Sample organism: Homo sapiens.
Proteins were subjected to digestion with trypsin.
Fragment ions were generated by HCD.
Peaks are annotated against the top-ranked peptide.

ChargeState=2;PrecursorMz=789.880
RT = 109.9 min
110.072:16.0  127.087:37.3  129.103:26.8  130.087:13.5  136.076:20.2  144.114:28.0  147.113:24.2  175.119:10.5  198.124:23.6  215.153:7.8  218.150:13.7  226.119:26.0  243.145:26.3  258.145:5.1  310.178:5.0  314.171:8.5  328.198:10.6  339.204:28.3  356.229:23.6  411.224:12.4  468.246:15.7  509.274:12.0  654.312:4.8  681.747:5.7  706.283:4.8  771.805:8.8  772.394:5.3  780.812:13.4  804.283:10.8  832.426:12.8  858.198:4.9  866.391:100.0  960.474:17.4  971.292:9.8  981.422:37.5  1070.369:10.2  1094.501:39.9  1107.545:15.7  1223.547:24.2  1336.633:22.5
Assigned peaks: y7 866.391, y9 1094.501, y8 981.422, b3-NH3 339.204, a1 144.114, y1-H2O 129.103, b2 243.145, b2-NH3 226.119, y1 147.113, y10 1223.547, b3 356.229, y11 1336.633, Y immonium 136.076, b4-NH3 468.246, y1-NH3 130.087, y3 411.224, int. ALE 314.171, a2 215.153, y2 310.178, y5 654.312
Top hit: [+43.0058]-KALELDPDNETYK [0.90]
Chemical formula: C68H107N17O26
Cleavages seen: 9 of 12
Measured neutral mass: 1577.745 Da